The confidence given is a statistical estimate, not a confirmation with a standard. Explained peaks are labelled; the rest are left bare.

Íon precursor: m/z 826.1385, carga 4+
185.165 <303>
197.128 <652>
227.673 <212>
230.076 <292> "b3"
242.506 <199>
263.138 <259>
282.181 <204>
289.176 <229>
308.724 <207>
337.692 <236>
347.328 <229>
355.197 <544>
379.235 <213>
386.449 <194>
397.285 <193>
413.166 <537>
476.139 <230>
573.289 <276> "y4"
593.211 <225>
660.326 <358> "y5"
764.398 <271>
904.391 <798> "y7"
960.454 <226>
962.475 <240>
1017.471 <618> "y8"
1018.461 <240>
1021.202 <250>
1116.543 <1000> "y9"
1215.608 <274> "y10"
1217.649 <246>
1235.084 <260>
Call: DGGSSGDIDLAHVNWGNYDLVVIDESHNFR
Confidence: about even
Measured neutral mass: 3300.525 Da

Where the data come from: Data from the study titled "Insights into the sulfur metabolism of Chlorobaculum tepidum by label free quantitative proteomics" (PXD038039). Sample source (organism): Chlorobaculum tepidum TLS. Conditions of this sample: material: whole cell lysate; time: 20 hours post incubation. Proteins were digested with trypsin. Note that fragmentation was by HCD.